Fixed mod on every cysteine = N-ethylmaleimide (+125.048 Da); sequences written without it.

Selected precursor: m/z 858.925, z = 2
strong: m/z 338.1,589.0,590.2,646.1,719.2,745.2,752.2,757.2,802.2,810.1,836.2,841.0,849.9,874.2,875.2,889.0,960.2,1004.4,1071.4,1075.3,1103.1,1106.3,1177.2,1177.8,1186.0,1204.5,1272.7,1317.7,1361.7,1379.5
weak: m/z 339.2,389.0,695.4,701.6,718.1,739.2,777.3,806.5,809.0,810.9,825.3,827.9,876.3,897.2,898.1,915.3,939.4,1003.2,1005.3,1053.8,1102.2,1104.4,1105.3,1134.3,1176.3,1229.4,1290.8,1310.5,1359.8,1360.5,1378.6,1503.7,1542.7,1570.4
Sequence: NVGEIEN(deam)ASGVGTVGNAK
Probability: 98%
Not ruled out: none
Mods: deamidation on N7
Calculated mass: 1715.8326 Da
Explained intensity: 42%
Order not fixed by the main ion series: N1-V2, G3-I5, G15-A17
Annotation: y7 646.1 | y9 802.2 | b11 1071.4 | y8 745.2 | y13 1204.5 | y12 1075.3 | y10 889.0 | precursor-18^2 849.9 | y11 960.2 | y6 589.0 | y16^2 752.2 | b7 757.2 | b8-18 810.1 | b14-18 1310.5 | y16 1503.7 | y4 389.0 | b13 1229.4 | b17 1570.4 | b9 915.3 | b9-17 898.1 | b9-18 897.2 | b7-18 739.2

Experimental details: For digestion, trypsin was used. Which instrument and fragmentation? Orbitrap Fusion Lumos and CID. The fragment scans are low resolution (about ±0.5 m/z).